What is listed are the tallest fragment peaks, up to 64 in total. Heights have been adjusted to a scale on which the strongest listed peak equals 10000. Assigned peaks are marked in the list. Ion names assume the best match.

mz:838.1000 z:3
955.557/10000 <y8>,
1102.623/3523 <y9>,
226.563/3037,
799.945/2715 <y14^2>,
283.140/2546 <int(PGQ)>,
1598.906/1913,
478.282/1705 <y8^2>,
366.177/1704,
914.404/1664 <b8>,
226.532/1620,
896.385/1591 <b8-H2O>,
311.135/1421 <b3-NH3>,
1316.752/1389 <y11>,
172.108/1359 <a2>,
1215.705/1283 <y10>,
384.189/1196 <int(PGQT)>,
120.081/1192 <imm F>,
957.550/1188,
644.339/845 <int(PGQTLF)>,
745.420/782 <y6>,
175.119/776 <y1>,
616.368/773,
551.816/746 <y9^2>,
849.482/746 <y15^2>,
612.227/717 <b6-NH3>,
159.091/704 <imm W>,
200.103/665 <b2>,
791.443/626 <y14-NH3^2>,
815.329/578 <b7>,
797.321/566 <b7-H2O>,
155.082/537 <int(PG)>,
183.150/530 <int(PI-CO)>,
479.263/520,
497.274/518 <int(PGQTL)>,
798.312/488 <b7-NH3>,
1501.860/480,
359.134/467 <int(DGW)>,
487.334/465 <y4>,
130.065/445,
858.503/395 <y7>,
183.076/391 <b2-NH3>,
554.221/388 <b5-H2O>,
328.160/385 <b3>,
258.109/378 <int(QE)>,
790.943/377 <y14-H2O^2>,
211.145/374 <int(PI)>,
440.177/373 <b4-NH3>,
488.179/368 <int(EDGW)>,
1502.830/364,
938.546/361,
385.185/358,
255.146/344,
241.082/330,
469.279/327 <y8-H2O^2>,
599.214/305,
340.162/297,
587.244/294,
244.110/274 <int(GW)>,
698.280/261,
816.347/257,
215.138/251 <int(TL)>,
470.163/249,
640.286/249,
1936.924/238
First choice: QAQEDGWVPGQTLFPIEEAIKR 0.99
Modified residues: none | Chemical formula: C113H174N30O35 | Theoretical neutral mass: 2511.2758 Da | Explained intensity: 75% | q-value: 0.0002 | Stretches of unproven order: Q1-A2, E4-W7, P9-Q11, A19-K21

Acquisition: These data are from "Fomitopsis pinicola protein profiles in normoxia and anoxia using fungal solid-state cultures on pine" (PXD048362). Species of origin: Fomitopsis pinicola. Proteins were subjected to digestion with trypsin. Instrument: Orbitrap Exploris 480.